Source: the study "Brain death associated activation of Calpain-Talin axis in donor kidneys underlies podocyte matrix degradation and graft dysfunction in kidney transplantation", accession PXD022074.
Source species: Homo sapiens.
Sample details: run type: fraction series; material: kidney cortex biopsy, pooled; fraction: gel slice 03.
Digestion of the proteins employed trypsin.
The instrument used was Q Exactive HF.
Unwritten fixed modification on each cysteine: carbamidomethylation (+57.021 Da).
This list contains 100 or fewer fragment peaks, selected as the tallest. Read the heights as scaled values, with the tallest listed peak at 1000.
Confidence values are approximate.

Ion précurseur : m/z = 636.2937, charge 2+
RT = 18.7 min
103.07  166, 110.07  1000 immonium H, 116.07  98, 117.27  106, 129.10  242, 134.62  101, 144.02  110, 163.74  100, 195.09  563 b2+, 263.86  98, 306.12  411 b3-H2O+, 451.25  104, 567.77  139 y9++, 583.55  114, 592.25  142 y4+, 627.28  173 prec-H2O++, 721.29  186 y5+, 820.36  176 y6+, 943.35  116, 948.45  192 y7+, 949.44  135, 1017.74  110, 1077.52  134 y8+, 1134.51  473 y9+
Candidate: HGEKVEECQR
P(correct): 0.99
Calculated monoisotopic mass: 1270.5724 Da
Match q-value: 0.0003
Source protein: Plectin (PLEC, Q15149)
Species: Homo sapiens
Observed mass: 1270.573 Da
Order not shown by the fragments: E7-R10